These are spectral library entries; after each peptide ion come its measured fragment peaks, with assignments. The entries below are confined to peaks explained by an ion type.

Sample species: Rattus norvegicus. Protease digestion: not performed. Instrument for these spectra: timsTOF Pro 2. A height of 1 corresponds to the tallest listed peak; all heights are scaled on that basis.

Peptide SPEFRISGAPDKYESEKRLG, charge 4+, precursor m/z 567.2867
<pre>
441.223 0.04 <y11^3>
473.312 0.05 <y4>
491.248 0.02 <y8^2>
504.241 0.01 <int. PDKY>
513.261 0.02 <b10-NH3^2>
651.672 0.02 <y17^3>
689.385 0.18 <y6>
799.378 0.01 <b7-H2O>
818.430 0.11 <y7>
945.471 0.04 <b9>
981.498 0.09 <y8>
1081.580 0.02 <y19-NH3^2>
1090.043 0.08 <y19^2>
1109.592 0.09 <y9>
1224.628 0.01 <y10>
1321.687 0.14 <y11>
1953.000 0.22 <y17>
2082.042 0.54 <y18>
2161.065 0.04 <y19-H2O>
2179.111 1.00 <y19>
</pre>
Match probability: 99%

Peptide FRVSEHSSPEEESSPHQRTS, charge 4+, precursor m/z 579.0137
<pre>
363.181 0.31 <y6^2>
406.703 0.08 <y7^2>
413.196 0.08 <b7-H2O^2>
443.168 0.19 <int. SPEE>
491.251 0.20 <y4>
619.312 0.85 <b5>
628.308 0.40 <y5>
725.361 0.84 <y6>
728.378 0.36 <a6>
738.357 0.08 <b6-H2O>
756.358 0.17 <b6>
812.385 0.23 <y7>
843.427 0.43 <b7>
899.428 0.13 <y8>
912.432 0.45 <b8-H2O>
1028.475 0.15 <y9>
1139.490 0.59 <b10-NH3>
1157.493 0.15 <y10>
1269.536 0.09 <y11-NH3>
1286.558 0.08 <y11>
1365.580 0.22 <y12-H2O>
1383.608 1.00 <y12>
1414.616 0.26 <b12>
1501.651 0.08 <b13>
</pre>
Match probability: 99%

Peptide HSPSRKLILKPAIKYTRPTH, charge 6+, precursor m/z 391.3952
<pre>
354.172 0.14 <y3>
395.221 0.13 <y10^3>
451.741 0.11 <y7^2>
460.265 0.08 <b8^2>
469.282 0.17 <int. PSRK>
510.272 0.16 <y4>
582.359 0.24 <int. PSRKL>
593.320 0.20 <y5-H2O>
611.318 0.60 <y5>
693.375 0.14 <b6>
695.444 0.19 <int. PSRKLI>
756.367 0.12 <y6-H2O>
757.358 0.13 <y6-NH3>
774.382 1.00 <y6>
806.453 0.28 <b7>
885.440 0.14 <y7-NH3>
902.479 0.44 <y7>
1015.559 0.39 <y8>
1183.661 0.34 <y10>
</pre>
Match probability: 99%

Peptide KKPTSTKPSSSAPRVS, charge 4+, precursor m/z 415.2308
<pre>
353.222 0.03 <int. PRV>
361.216 0.07 <y3>
440.256 0.07 <y4-H2O>
444.231 0.04 <y9^2>
458.263 1.00 <y4>
511.284 0.06 <y5-H2O>
515.272 0.07 <int. PTSTK>
529.300 0.18 <y5>
602.303 0.04 <y12^2>
612.327 0.05 <int. PTSTKP>
616.333 0.18 <y6>
643.369 0.06 <b6>
685.355 0.05 <y7-H2O>
703.364 0.10 <y7>
771.465 0.03 <b7>
790.395 0.07 <y8>
869.441 0.02 <y9-H2O>
887.453 0.11 <y9>
1112.584 0.04 <b11-NH3>
</pre>
Match probability: 99%

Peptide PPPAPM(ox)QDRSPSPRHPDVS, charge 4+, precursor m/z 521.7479
<pre>
363.197 0.07 <b4>
510.913 0.06 <b14^3>
607.298 0.08 <b6>
639.309 0.05 <b12^2>
678.821 0.07 <b13-H2O^2>
786.376 0.08 <b8-CH4SO>
807.402 0.12 <y7>
874.396 0.07 <b16-NH3^2>
991.475 0.06 <y9>
1477.707 0.11 <y13>
1721.779 0.12 <y15>
1728.834 0.09 <y16-CH4SO>
1792.857 0.09 <y16>
1815.866 0.17 <b17-CH4SO>
1879.862 1.00 <b17>
1978.984 0.13 <b18>
1986.920 0.55 <y18>
</pre>
Match probability: 98%